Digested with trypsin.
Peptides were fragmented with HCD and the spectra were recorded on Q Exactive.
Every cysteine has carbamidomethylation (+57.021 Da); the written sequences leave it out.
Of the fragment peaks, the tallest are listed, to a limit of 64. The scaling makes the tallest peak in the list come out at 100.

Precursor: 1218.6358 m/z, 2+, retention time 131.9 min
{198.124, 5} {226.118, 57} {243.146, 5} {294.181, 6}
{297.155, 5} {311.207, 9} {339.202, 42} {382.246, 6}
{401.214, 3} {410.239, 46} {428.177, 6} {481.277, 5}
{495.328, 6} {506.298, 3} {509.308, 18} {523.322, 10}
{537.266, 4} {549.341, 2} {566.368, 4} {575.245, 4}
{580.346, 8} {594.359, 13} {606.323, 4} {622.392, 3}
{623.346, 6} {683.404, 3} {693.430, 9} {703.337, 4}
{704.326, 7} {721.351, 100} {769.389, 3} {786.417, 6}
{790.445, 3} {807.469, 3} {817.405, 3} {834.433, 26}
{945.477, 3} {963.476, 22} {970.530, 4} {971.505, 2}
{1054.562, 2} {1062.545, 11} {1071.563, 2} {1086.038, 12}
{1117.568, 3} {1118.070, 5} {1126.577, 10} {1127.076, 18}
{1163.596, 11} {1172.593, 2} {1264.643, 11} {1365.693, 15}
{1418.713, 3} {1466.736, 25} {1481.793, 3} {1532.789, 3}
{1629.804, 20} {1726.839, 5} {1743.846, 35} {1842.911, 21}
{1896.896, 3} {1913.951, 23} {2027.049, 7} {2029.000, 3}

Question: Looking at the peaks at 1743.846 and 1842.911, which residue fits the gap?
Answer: gap=99.065; residue=valine (V); residue mass=99.068

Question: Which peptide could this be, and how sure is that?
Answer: LAPQIAVNYTTTTVELPSNEFK
Conf.: 0.99

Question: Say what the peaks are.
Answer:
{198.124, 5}[internal-PQ-CO] {226.118, 57}[internal-PQ] {243.146, 5}[?] {294.181, 6}[y2]
{297.155, 5}[internal-APQ] {311.207, 9}[?] {339.202, 42}[internal-PQI] {382.246, 6}[a4]
{401.214, 3}[?] {410.239, 46}[b4] {428.177, 6}[internal-PSNE] {481.277, 5}[?]
{495.328, 6}[a5] {506.298, 3}[b5-NH3] {509.308, 18}[internal-PQIAV] {523.322, 10}[b5]
{537.266, 4}[y4] {549.341, 2}[?] {566.368, 4}[a6] {575.245, 4}[internal-PSNEF]
{580.346, 8}[?] {594.359, 13}[b6] {606.323, 4}[?] {622.392, 3}[?]
{623.346, 6}[?] {683.404, 3}[?] {693.430, 9}[b7] {703.337, 4}[y6-H2O]
{704.326, 7}[y6-NH3] {721.351, 100}[y6] {769.389, 3}[?] {786.417, 6}[?]
{790.445, 3}[b8-NH3] {807.469, 3}[b8] {817.405, 3}[y7-NH3] {834.433, 26}[y7]
{945.477, 3}[y8-H2O] {963.476, 22}[y8] {970.530, 4}[b9] {971.505, 2}[?]
{1054.562, 2}[b10-NH3] {1062.545, 11}[y9] {1071.563, 2}[?] {1086.038, 12}[?]
{1117.568, 3}[y20-H2O(2+)] {1118.070, 5}[y20-NH3(2+)] {1126.577, 10}[y20(2+)] {1127.076, 18}[y20(2+) isotope]
{1163.596, 11}[y10] {1172.593, 2}[?] {1264.643, 11}[y11] {1365.693, 15}[y12]
{1418.713, 3}[?] {1466.736, 25}[y13] {1481.793, 3}[?] {1532.789, 3}[?]
{1629.804, 20}[y14] {1726.839, 5}[?] {1743.846, 35}[y15] {1842.911, 21}[y16]
{1896.896, 3}[?] {1913.951, 23}[y17] {2027.049, 7}[y18] {2029.000, 3}[?]

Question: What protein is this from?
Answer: Ribonuclease Y (rny, O67622), residues 239 to 260.

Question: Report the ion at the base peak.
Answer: m/z 721.351 is identified as y6, representing the last 6 residues (PSNEFK), charge 1+.

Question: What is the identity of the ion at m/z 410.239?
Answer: m/z 410.239 represents b4, namely the first 4 residues (LAPQ), charge 1+.